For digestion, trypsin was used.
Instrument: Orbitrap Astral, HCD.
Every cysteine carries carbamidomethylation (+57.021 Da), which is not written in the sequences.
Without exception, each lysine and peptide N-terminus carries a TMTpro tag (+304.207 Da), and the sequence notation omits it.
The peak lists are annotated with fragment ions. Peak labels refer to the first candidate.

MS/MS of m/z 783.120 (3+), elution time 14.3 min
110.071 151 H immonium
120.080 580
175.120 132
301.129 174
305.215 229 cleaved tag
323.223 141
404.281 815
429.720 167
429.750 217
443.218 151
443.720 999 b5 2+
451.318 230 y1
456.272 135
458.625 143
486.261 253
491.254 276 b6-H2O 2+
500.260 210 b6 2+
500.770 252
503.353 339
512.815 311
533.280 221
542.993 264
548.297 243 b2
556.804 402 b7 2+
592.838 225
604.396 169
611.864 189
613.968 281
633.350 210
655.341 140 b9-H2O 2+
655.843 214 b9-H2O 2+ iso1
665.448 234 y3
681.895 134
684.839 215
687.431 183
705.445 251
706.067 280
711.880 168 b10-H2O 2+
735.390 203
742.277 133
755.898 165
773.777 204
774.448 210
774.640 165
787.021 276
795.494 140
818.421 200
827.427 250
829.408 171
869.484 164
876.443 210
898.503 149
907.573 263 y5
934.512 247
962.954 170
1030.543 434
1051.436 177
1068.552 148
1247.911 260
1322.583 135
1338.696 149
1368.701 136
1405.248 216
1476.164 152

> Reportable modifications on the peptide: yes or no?
No modification to report.

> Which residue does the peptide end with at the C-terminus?
K (lysine).

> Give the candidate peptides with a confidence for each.
NEHNSILQSLLETLK [98%]

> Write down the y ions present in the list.
y1, y3 and y5.

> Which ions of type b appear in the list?
b2, b5, b6 and b7.

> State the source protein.
Kinesin light chain 1 (KLC1, Q07866), residues 40 to 54.